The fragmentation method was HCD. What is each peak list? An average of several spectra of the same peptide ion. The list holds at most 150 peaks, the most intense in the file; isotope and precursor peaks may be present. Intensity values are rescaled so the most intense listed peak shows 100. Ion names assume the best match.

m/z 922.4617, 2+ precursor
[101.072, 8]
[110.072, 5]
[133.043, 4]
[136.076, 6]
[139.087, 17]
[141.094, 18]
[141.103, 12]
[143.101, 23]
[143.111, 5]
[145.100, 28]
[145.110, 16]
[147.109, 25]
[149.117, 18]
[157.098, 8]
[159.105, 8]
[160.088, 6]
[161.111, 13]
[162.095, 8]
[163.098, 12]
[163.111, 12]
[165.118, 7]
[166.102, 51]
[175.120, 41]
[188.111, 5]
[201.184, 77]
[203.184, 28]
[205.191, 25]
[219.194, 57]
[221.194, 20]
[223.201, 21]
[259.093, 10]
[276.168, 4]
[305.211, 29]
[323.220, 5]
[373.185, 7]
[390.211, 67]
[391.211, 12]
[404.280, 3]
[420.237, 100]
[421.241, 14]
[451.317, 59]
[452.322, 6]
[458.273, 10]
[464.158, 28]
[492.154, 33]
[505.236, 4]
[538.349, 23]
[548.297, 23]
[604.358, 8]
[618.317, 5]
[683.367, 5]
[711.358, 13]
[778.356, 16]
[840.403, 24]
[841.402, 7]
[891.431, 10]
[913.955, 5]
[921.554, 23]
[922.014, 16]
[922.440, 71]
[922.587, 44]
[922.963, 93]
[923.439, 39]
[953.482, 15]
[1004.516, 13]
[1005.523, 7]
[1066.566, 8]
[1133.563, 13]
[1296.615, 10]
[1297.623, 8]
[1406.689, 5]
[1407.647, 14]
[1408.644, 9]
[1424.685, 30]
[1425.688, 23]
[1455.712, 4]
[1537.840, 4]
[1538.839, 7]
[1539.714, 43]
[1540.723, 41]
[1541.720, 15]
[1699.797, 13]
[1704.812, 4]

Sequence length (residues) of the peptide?
12 residues in total.

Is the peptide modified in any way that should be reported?
Yes. The peptide carries the following: an iTRAQ 8-plex tag on the N-terminus and carbamidomethylation on C7.

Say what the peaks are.
* 175.120 = y1
* 276.168 = y2
* 390.211 = y3
* 505.236 = y4
* 618.317 = y5
* 778.356 = y6
* 891.431 = y7
* 1004.516 = y8
* 1133.563 = y9
* 1296.615 = y10
* 1424.685 = y11
* 420.237 = b1
* 548.297 = b2
* 711.358 = b3
* 840.403 = b4
* 953.482 = b5
* 1066.566 = b6
* 373.185 = y3-NH3
* 1406.689 = y11-H2O
* 1407.647 = y11-NH3
* 683.367 = a3
* 913.955 = parent-NH3^2+
* 101.072 = Q immonium
* 133.043 = C(cam) immonium
* 136.076 = Y immonium
* 305.211 = cleaved tag
* 391.211 = y3 M+1
* 421.241 = b1 M+1
* 841.402 = b4 M+1
* 1005.523 = y8 M+1
* 1297.623 = y10 M+1
* 1408.644 = y11-NH3 M+1
* 1425.688 = y11 M+1

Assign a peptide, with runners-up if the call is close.
[iTRAQ8plex]-DQYELLC[Carbamidomethyl]LDNTR
Confidence in the match: almost certain

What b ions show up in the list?
b1, b2, b3, b4, b5 and b6.

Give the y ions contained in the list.
y1, y2, y3, y4, y5, y6, y7, y8, y9, y10 and y11.